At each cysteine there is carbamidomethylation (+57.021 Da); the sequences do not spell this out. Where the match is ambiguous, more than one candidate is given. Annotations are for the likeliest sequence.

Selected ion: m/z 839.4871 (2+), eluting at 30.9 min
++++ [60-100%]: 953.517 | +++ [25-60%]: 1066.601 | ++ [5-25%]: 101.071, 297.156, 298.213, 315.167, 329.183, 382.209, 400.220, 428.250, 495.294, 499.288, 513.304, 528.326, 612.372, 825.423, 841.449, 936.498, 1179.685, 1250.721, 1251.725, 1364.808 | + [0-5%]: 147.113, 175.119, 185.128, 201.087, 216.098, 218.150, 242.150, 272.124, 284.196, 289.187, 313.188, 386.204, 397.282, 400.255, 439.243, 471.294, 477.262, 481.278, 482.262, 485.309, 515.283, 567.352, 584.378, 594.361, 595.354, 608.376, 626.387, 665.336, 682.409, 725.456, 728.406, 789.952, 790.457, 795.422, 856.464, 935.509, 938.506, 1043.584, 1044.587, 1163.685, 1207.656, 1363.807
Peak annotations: 101.071 [Imm-Q], 147.113 [y1], 185.128 [int. LA], 201.087 [int. EA], 216.098 [int. SQ], 218.150 [y2], 242.150 [int. QL], 272.124 [int. EAA], 289.187 [y3], 297.156 [b3-H2O], 298.213 [int. LAL], 313.188 [int. QLA], 315.167 [b3], 329.183 [int. SQL], 400.220 [y4-H2O], 400.255 [a4], 428.250 [b4], 439.243 [int. PQGR], 471.294 [a5], 477.262 [y9^2+], 481.278 [b5-H2O], 482.262 [b5-NH3], 499.288 [b5], 515.283 [y5], 584.378 [a6], 594.361 [b6-H2O], 612.372 [b6], 665.336 [int. PQGRPE], 682.409 [y13^2+], 725.456 [b7], 728.406 [y7], 789.952 [y15^2+], 790.457 [y15^2+ M+1], 856.464 [y8], 935.509 [y9-H2O], 936.498 [y9-NH3], 953.517 [y9], 1066.601 [y10], 1163.685 [b11], 1179.685 [y11], 1250.721 [y12], 1251.725 [y12 M+1], 1363.807 [y13]
Call: VSQLALLPQGRPEAAK
How sure: secure
PTMs: none | Formula: C74H128N22O22 | Intensity explained: 80% | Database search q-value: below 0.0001 | Order not shown by the fragments: S2-Q3, G10-R11, P12-E13

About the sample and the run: The biological material was derived from Prevotella intermedia ATCC 25611 = DSM 20706. Sample details: strain: ATCC 25611. Enzyme: trypsin. Which instrument? Orbitrap Fusion Lumos.